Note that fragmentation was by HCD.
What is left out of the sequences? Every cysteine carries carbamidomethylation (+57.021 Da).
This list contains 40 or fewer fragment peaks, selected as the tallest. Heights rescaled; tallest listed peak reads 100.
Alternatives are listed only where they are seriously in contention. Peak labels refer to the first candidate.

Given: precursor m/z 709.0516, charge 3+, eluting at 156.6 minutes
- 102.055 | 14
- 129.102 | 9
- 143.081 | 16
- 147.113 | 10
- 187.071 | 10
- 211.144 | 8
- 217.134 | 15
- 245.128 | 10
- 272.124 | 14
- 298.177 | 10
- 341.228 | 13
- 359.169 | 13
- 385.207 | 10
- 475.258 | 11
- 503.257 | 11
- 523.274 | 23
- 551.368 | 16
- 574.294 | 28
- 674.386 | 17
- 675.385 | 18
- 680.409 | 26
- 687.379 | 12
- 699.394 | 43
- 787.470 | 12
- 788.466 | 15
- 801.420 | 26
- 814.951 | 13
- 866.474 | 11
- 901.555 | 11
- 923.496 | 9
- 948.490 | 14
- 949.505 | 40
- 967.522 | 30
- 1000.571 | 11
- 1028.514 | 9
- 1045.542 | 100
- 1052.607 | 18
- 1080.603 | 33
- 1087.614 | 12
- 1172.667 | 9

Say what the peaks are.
{"503.26": "y4", "574.29": "y5", "687.38": "y6", "801.42": "y7", "948.49": "y8", "1045.54": "y9", "523.27": "y9++", "341.23": "b3", "551.37": "b5", "680.41": "b6", "866.47": "b8", "967.52": "b9", "1080.60": "b10", "1028.51": "y9-NH3", "949.51": "b9-H2O", "475.26": "b9-H2O++", "1052.61": "a10", "187.07": "int EG", "211.14": "int PL", "217.13": "int PF-CO", "245.13": "int PF", "272.12": "int AEA", "359.17": "int PFN", "385.21": "int LAEA", "102.06": "Imm-E"}

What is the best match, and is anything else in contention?
1. RIAPLEEGTLPFNLAEAQR: 0.99

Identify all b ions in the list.
b3, b5, b6, b8, b9 and b10.

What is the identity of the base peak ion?
mz=1045.542; ion=y9; description=the last 9 residues (PFNLAEAQR), charge 1+